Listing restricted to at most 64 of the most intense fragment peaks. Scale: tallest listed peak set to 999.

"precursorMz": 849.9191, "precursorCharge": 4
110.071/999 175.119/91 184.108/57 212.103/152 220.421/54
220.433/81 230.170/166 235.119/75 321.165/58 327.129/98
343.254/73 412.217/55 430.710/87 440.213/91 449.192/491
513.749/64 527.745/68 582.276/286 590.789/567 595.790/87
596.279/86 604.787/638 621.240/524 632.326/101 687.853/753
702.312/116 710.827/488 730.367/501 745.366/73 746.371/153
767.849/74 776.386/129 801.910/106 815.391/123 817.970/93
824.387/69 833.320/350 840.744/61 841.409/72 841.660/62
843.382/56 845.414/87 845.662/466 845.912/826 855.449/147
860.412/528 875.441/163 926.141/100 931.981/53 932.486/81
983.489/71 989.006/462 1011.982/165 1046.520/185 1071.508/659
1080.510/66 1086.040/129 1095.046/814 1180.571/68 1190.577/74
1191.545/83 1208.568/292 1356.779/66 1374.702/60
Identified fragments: y1 175.119 | y3 449.192 | y5 621.240 | y7 833.320 | y8 1190.577 | y8²⁺ 595.790 | y10 1374.702 | y10²⁺ 687.853 | y11²⁺ 745.366 | y12²⁺ 801.910 | y13²⁺ 875.441 | y14²⁺ 931.981 | y15²⁺ 989.006 | y16²⁺ 1046.520 | y17²⁺ 1095.046 | y17³⁺ 730.367 | b1 343.254 | b3 632.326 | b4 746.371 | b5 860.412 | b7 1071.508 | b8 1208.568 | b8²⁺ 604.787 | b10²⁺ 710.827 | b11²⁺ 767.849 | b12²⁺ 824.387 | b15²⁺ 1011.982 | b18³⁺ 855.449 | b20³⁺ 926.141 | b22³⁺ 983.489 | y17-H2O²⁺ 1086.040 | b5-NH3 843.382 | b8-NH3 1191.545 | b8-NH3²⁺ 596.279 | b10-NH3²⁺ 702.312 | b12-H2O²⁺ 815.391 | a8 1180.571 | p-H2O⁴⁺ 845.414 | p-NH3⁴⁺ 845.662 | int NP-CO 184.108 | int NP 212.103 | int HP 235.119 | int PN[Deamidated]N 327.129 | int PN[Deamidated]NI 440.213 | imm(H) 110.071 | cleaved tag 230.170 | p-NH3⁴⁺ 13C 845.912 | y14²⁺ 13C 932.486
Best match: [TMT6plex]-LC[Carbamidomethyl]ENNPNHPN[Deamidated]NIFIDAIK[TMT6plex]PDGDNC[Carbamidomethyl]R, secure, 98%
Modified residues: a TMT 6/10/11-plex tag on the N-terminus, carbamidomethylation on C2, deamidation on N10, a TMT 6/10/11-plex tag on K18 and carbamidomethylation on C24
Molecular formula: C138[13C]8H228N40[15N]2O47S2
Monoisotopic mass: 3395.6393 Da
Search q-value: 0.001
Order not shown by the fragments: C2-E3, P6-N7, A16-I17, P19-D20, G21-D22, N23-C24

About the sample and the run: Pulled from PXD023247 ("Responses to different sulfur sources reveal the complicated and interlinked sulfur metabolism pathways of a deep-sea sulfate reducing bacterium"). Organism(s): Oceanidesulfovibrio marinus. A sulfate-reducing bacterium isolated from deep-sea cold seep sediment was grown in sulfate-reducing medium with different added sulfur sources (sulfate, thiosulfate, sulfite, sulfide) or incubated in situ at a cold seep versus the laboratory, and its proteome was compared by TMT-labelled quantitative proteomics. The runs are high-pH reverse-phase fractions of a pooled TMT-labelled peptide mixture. The sample: run type: fraction series; strain: CS1; material: cells. Proteins were cut into peptides with trypsin. These are HCD spectra acquired on Q Exactive Plus.